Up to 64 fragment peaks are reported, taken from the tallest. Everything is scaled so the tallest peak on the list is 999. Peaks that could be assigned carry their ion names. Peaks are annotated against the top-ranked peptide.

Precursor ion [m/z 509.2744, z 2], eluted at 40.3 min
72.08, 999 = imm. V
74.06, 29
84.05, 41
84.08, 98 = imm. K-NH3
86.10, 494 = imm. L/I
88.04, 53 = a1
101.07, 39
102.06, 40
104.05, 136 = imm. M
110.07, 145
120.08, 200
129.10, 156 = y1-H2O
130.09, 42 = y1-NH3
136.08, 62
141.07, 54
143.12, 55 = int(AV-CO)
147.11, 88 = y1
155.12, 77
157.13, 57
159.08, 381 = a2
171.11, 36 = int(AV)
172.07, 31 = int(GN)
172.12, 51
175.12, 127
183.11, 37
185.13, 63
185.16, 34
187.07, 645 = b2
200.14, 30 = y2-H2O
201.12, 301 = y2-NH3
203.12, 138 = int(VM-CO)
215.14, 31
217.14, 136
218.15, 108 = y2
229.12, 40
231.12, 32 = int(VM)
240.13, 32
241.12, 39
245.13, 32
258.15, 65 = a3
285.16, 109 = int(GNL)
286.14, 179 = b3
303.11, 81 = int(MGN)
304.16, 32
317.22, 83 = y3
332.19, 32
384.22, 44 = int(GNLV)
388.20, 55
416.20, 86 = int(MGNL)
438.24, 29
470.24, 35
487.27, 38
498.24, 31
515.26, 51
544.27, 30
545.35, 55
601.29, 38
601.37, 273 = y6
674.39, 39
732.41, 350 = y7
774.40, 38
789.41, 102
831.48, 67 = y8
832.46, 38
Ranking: {"DAVMGNLVAK": "99%"}
Chemical formula: C43H76N12O14S
Intensity explained: 72%
Bond coverage: 6 of 9
From protein: Response regulator FrzZ (frzZ, Q1D4V4)
Protein positions: 273-282
Organism: Myxococcus xanthus

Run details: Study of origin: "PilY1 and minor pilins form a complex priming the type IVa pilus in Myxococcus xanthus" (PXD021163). The sample was taken from Myxococcus xanthus DK 1622. Sample conditions: strain: DK1622 derivative. The proteins were cleaved with trypsin. Acquisition instrument: Q Exactive.